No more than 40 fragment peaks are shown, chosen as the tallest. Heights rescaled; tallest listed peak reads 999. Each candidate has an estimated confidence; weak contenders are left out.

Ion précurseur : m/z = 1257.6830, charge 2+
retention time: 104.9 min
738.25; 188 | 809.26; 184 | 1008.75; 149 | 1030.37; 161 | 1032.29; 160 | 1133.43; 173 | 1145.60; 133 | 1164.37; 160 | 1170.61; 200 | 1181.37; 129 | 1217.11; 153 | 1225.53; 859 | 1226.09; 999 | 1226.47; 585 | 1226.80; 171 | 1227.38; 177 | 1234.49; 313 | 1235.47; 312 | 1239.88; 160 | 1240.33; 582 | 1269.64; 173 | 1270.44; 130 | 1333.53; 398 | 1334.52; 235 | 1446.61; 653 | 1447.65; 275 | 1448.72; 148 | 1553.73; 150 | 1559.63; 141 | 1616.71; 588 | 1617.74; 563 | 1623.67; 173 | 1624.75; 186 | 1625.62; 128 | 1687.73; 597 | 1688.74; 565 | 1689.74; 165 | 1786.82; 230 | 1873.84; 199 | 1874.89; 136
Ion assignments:
mz,ion
1032.29,y9
1133.43,y10 +T
1234.49,y11 +T
1333.53,y12 +V
1446.61,y13 +L
1559.63,y14 +L
1616.71,y15 +G
1687.73,y16 +A
1786.82,y17 +V
1873.84,y18 +S
1008.75,y20^2+ +AA
1181.37,b13
809.26,b9-H2O
1164.37,b13-NH3
1334.52,y12 M+1
1447.65,y13 M+1
1617.74,y15 M+1
1688.74,y16 M+1
1874.89,y18 M+1
Putative peptide: AALQDAASVAGLLVTTEAM[Oxidation]IAEKPK (90%)
Modifications: oxidation on M19 | Molecular formula: C109H188N28O37S | Calculated mass: 2513.3411 Da | Share of listed intensity explained: 50% | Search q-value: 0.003 | Measured neutral mass: 2513.351 Da

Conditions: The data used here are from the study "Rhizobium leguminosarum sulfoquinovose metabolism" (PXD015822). Sample from Rhizobium cf. leguminosarum. Conditions of this sample: material: whole cell lysate; treatment: sulfoquinovose. Proteolysis: trypsin. Run on LTQ Orbitrap Elite, fragmented with CID. Fragment masses are of low resolution, good to about 0.5 m/z.